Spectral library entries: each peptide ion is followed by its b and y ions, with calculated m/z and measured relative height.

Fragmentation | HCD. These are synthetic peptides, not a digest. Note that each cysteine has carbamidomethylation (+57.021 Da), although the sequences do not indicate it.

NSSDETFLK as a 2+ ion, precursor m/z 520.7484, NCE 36
147.113 = 100 "y1",
202.082 = 64 "b2",
260.197 = 90 "y2",
289.114 = 2 "b3",
407.265 = 61 "y3",
508.313 = 71 "y4",
637.356 = 58 "y5",
752.383 = 80 "y6",
839.415 = 86 "y7",
926.447 = 34 "y8"

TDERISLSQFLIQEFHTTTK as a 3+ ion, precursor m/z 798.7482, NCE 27
147.113 = 14 "y1",
248.160 = 9 "y2",
349.208 = 16 "y3",
450.256 = 26 "y4",
451.733 = 9 "b8(2+)",
496.246 = 9 "y8(2+)",
515.762 = 37 "b9(2+)",
552.788 = 31 "y9(2+)",
587.315 = 20 "y5",
589.296 = 61 "b10(2+)",
609.330 = 14 "y10(2+)",
645.838 = 29 "b11(2+)",
682.864 = 11 "y11(2+)",
702.380 = 15 "b12(2+)",
734.383 = 42 "y6",
790.409 = 15 "y13(2+)",
815.426 = 18 "b7",
863.426 = 54 "y7",
972.994 = 14 "b16(2+)",
991.484 = 100 "y8",
1030.516 = 75 "b9",
1104.568 = 76 "y9",
1124.566 = 12 "b19(2+)",
1177.585 = 50 "b10",
1217.652 = 20 "y10",
1290.669 = 42 "b11",
1364.721 = 12 "y11",
1403.753 = 10 "b12"

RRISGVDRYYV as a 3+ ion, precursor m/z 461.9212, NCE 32
118.086 = 36 "y1",
157.108 = 15 "b2(2+)",
213.650 = 4 "b3(2+)",
257.166 = 9 "b4(2+)",
281.150 = 22 "y2",
285.677 = 5 "b5(2+)",
335.211 = 16 "b6(2+)",
392.725 = 100 "b7(2+)",
470.775 = 7 "b8(2+)",
600.314 = 31 "y4",
614.328 = 8 "y10(2+)",
633.839 = 6 "b10(2+)",
715.341 = 52 "y5",
814.409 = 13 "y6",
871.431 = 20 "y7",
958.463 = 22 "y8",
1071.547 = 9 "y9"

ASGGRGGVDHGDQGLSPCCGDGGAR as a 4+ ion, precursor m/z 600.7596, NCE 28
175.119 = 2 "y1",
303.178 = 2 "y3",
346.643 = 9 "y7(2+)",
360.199 = 23 "y4",
398.846 = 2 "b13(3+)",
417.854 = 2 "b14(3+)",
426.658 = 3 "y8(2+)",
475.184 = 88 "y9(2+)",
484.559 = 15 "b16(3+)",
516.910 = 3 "b17(3+)",
518.700 = 11 "y10(2+)",
532.247 = 42 "y6",
533.737 = 5 "b12(2+)",
570.253 = 2 "b18(3+)",
597.766 = 11 "b13(2+)",
626.277 = 56 "b14(2+)",
682.819 = 44 "b15(2+)",
692.278 = 52 "y7",
726.335 = 100 "b16(2+)",
757.359 = 4 "b9",
852.309 = 16 "y8",
854.876 = 13 "b18(2+)",
894.418 = 4 "b10",
949.361 = 22 "y9",
1066.466 = 3 "b12"

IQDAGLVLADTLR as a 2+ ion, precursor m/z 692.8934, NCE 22
175.119 = 4 "y1",
242.150 = 69 "b2",
288.203 = 3 "y2",
357.177 = 33 "b3",
389.251 = 7 "y3",
428.214 = 21 "b4",
485.235 = 10 "b5",
504.278 = 19 "y4",
572.322 = 1 "y11(2+)",
575.315 = 37 "y5",
598.320 = 26 "b6",
636.351 = 23 "y12(2+)",
688.399 = 74 "y6",
697.388 = 29 "b7",
787.467 = 63 "y7",
810.472 = 13 "b8",
881.509 = 6 "b9",
900.551 = 15 "y8",
957.573 = 46 "y9",
996.536 = 2 "b10",
1028.610 = 23 "y10",
1097.584 = 1 "b11",
1143.637 = 100 "y11",
1210.668 = 1 "b12",
1271.695 = 2 "y12"

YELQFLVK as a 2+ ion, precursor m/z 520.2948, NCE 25
147.113 = 12 "y1",
246.181 = 8 "y2",
293.113 = 62 "b2",
374.242 = 3 "y6(2+)",
506.334 = 9 "y4",
634.392 = 19 "y5",
747.476 = 100 "y6",
794.408 = 3 "b6",
876.519 = 26 "y7",
893.477 = 4 "b7"

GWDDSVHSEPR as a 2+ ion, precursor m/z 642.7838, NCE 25
175.119 = 9 "y1",
244.108 = 27 "b2",
272.172 = 100 "y2",
313.156 = 3 "y5(2+)",
359.135 = 8 "b3",
401.214 = 11 "y3",
406.206 = 10 "y7(2+)",
463.720 = 19 "y8(2+)",
474.162 = 9 "b4",
488.246 = 42 "y4",
521.233 = 38 "y9(2+)",
561.194 = 6 "b5",
614.273 = 16 "y10(2+)",
625.305 = 71 "y5",
660.262 = 9 "b6",
724.374 = 18 "y6",
797.321 = 23 "b7",
811.406 = 19 "y7",
884.353 = 9 "b8",
926.433 = 17 "y8",
1013.396 = 53 "b9",
1041.460 = 42 "y9"